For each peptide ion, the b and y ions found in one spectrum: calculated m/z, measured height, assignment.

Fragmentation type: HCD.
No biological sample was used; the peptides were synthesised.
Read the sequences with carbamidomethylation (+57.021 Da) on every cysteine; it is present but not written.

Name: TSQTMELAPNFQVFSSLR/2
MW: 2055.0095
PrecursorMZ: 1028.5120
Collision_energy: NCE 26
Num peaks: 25
175.119 27 y1+
288.203 9 y2+
317.146 32 b3+
375.235 24 y3+
418.193 75 b4+
462.267 49 y4+
549.234 48 b5+
597.817 6 y10++
609.336 75 y5+
678.276 84 b6+
708.404 32 y6+
791.360 105 b7+
836.462 36 y7+
862.398 209 b8+
870.443 5 y15++
934.472 8 y16++
983.531 16 y8+
1097.574 18 y9+
1194.627 999 y10+
1220.562 6 b11+
1265.664 351 y11+
1378.748 113 y12+
1447.689 5 b13+
1507.790 79 y13+
1638.831 15 y14+

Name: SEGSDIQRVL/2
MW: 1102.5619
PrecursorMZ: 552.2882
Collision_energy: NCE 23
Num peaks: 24
132.102 54 y1+
217.082 761 b2+
231.170 96 y2+
274.103 126 b3+
314.711 3 y5++
361.135 97 b4+
372.224 8 y6++
387.271 224 y3+
415.740 6 y7++
437.207 261 b8++
444.251 139 y8++
476.162 120 b5+
486.741 324 b9++
508.772 62 y9++
515.330 420 y4+
589.246 81 b6+
628.414 198 y5+
717.305 47 b7+
743.441 233 y6+
830.473 137 y7+
873.406 120 b8+
887.495 999 y8+
972.474 50 b9+
1016.537 6 y9+

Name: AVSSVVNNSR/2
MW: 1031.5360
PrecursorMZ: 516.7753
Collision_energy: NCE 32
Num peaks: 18
171.113 308 b2+
175.119 40 y1+
258.145 58 b3+
262.151 33 y2+
295.156 9 y5++
344.690 14 y6++
345.177 35 b4+
376.194 43 y3+
388.206 5 y7++
431.723 3 y8++
444.245 14 b5+
490.237 294 y4+
543.314 3 b6+
589.305 713 y5+
688.374 228 y6+
775.406 255 y7+
862.438 999 y8+
961.506 6 y9+

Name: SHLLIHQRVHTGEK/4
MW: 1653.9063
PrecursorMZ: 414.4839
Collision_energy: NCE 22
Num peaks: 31
147.113 103 y1+
167.092 15 y3++
217.616 21 y4++
225.098 436 b2+
286.145 10 y5++
329.195 10 b8+++
333.177 27 y3+
338.182 104 b3+
351.208 96 b6++
364.528 159 y9+++
402.223 82 y10+++
407.904 106 b10+++
413.730 66 y7++
415.238 999 b7++
434.225 66 y4+
439.918 174 y11+++
441.586 32 b11+++
451.266 123 b4+
460.593 47 b12+++
477.612 998 y12+++
477.759 348 y8++
493.288 19 b8++
503.608 426 b13+++
523.299 116 y13+++
542.822 10 b9++
546.289 263 y9++
564.350 67 b5+
571.283 11 y5+
602.831 205 y10++
611.352 39 b10++
659.373 42 y11++